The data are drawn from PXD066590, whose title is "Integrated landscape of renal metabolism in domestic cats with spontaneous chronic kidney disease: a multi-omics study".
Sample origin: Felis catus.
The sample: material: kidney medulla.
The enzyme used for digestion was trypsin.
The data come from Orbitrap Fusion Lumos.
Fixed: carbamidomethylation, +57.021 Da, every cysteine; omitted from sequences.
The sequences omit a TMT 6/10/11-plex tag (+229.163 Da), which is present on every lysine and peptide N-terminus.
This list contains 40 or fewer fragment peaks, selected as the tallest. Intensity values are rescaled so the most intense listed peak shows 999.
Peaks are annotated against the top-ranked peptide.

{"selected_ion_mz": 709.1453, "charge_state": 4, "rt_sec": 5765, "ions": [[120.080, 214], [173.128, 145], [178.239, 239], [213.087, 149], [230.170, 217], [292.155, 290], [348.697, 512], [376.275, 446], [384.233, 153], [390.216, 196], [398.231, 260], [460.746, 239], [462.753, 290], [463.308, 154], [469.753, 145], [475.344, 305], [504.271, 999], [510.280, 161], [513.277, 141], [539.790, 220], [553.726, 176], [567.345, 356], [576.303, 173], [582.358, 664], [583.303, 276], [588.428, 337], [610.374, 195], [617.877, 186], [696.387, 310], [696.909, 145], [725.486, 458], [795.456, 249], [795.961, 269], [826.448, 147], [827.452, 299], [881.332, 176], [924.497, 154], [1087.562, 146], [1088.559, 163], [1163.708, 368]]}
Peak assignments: 120.08 is immonium F, 230.17 is intact tag, 292.16 is b_3^2, 348.70 is b_4^2, 376.28 is y_1, 398.23 is b_5^2, 462.75 is b_6^2, 475.34 is y_2, 504.27 is b_7-H2O^2, 513.28 is b_7^2, 539.79 is b_8-H2O^2, 582.36 is y_9^2, 583.30 is b_3, 588.43 is y_3, 617.88 is y_10^2, 696.39 is b_4, 696.91 is y_12^2, 725.49 is y_4, 795.46 is b_5, 795.96 is y_14^2, 924.50 is b_6, 1163.71 is y_9
Putative IDs:
1. SHELVETAFPTSAAPAGNVHLVK [0.99]
Calculated mass: 2832.5540 Da
Cleavages seen: 13 of 22
From protein: KN motif and ankyrin repeat domain-containing protein 2 (KANK2, A0ABI7YVR2)
Protein's organism: Felis catus
Neutral mass: 2832.552 Da
Residues whose order the peaks leave open: S1-E3, A8-F9, P10-T11, S12-A13, P15-V19